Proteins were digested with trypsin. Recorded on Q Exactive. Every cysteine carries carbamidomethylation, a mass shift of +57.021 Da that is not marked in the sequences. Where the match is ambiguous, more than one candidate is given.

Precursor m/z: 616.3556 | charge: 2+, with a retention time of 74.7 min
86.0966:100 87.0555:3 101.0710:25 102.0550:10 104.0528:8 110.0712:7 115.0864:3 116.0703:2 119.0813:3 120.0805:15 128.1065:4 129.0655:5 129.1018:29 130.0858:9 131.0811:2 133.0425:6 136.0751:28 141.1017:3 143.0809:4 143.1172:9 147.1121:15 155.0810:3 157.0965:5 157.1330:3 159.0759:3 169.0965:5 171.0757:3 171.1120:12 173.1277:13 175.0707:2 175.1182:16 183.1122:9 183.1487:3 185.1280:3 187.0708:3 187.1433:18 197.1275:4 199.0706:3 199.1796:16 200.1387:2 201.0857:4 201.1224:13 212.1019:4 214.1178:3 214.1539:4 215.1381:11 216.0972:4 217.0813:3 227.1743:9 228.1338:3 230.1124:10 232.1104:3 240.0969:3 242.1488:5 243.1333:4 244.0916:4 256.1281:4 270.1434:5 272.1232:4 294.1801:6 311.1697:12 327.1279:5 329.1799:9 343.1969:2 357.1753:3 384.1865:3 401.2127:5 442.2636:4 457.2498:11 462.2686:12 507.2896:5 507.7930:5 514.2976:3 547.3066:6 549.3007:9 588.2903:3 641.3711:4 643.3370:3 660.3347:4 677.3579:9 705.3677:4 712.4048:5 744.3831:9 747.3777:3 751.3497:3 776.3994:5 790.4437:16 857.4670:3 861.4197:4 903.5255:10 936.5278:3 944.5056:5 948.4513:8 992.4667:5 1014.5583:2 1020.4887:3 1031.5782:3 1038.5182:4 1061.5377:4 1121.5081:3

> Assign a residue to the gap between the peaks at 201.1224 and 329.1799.
The observed gap, 128.0575, agrees with the residue mass of glutamine (Q), 128.0586.

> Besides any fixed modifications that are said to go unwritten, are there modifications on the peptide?
No.

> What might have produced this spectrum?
{"VTQILQSPAFK": "99%"}

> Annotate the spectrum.
- 86.0966: imm. L/I
- 101.0710: imm. Q
- 120.0805: imm. F
- 129.1018: y1-H2O
- 130.0858: y1-NH3
- 147.1121: y1
- 173.1277: a2
- 183.1122: b2-H2O
- 201.1224: b2
- 256.1281: internal-SPA
- 294.1801: y2
- 311.1697: b3-H2O
- 329.1799: b3
- 343.1969: internal-TQI
- 384.1865: internal-QSPA
- 442.2636: b4
- 462.2686: y4
- 507.2896: y9-H2O 2+
- 507.7930: y9-H2O 2+ 13C
- 549.3007: y5
- 660.3347: y6-NH3
- 677.3579: y6
- 790.4437: y7
- 903.5255: y8
- 1014.5583: y9-NH3
- 1031.5782: y9

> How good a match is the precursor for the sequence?
Referenced to the computed m/z of 616.3559, the error is -0.5 ppm.

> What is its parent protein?
Adducin 3 (gamma) a (ADD3, A0A671W632), residues 58 to 68.

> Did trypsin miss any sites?
No site was missed.

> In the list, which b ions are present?
b2, b3 and b4.